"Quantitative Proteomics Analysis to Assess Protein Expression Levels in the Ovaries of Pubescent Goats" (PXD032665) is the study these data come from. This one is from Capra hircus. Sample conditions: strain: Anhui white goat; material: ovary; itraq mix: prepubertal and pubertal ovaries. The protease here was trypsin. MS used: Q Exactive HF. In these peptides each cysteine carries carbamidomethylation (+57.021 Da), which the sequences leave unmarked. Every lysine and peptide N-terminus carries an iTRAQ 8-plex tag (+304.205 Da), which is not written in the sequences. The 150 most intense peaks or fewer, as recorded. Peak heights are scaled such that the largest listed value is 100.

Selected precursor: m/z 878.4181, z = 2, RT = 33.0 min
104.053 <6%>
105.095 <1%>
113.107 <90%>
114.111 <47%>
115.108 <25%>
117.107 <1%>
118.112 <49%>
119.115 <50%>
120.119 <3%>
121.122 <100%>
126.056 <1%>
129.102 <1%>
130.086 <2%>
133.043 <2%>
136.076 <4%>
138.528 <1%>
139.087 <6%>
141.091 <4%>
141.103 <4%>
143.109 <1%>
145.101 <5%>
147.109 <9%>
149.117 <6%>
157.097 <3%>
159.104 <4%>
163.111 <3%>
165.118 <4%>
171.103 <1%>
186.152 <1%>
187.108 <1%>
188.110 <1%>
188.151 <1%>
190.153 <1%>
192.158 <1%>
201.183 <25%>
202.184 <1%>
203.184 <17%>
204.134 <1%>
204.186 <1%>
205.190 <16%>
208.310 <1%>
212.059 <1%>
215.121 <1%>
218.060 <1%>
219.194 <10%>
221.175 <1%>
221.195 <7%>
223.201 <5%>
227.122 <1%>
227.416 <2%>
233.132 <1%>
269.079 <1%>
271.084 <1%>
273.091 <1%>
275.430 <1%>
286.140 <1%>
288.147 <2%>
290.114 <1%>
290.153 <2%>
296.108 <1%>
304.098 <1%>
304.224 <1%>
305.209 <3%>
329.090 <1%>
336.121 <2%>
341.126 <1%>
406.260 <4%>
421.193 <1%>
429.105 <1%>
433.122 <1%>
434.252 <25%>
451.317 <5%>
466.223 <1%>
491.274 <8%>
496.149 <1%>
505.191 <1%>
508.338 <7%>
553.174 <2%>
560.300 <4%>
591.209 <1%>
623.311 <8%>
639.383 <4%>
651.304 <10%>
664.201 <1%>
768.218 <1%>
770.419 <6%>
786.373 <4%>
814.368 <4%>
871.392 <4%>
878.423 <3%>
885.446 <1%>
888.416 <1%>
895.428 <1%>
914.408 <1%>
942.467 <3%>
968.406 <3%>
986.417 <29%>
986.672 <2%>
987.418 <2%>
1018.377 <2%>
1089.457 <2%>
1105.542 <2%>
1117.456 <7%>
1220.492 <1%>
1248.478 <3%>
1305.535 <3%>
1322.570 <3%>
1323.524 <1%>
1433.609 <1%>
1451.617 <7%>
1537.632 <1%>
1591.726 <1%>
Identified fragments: imm M 104.05; reporter 113.11; reporter 114.11; reporter 115.11; reporter 117.11; reporter 118.11; reporter 119.12; reporter 120.12; reporter 121.12; imm C(cam) 133.04; imm Y 136.08; int(GC) 218.06; int(GDM) 304.10; tag ion 305.21; int(YGD) 336.12; a1+ 406.26; b1+ 434.25; y1+ 451.32; b2+ 491.27; int(CYGD) 496.15; y2+ 508.34; a3+ 623.31; y3+ 639.38; b3+ 651.30; y4+ 770.42; a4+ 786.37; b4+ 814.37; b5+ 871.39; precursor++ 878.42; y5+ 885.45; y6+ 942.47; b6-H2O+ 968.41; b6+ 986.42; b6+ iso1 987.42; a7+ 1089.46; y7+ 1105.54; b7+ 1117.46; b8+ 1248.48; b9+ 1305.54; y9+ 1322.57
Candidates, best first:
1. EGCYGDMMGK, probability 99%
Modifications: only the fixed ones; Formula: C59[13C]14H118N18[15N]2O23S3; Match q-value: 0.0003; Observed mass: 1754.822 Da; Order not fixed by the main ion series: none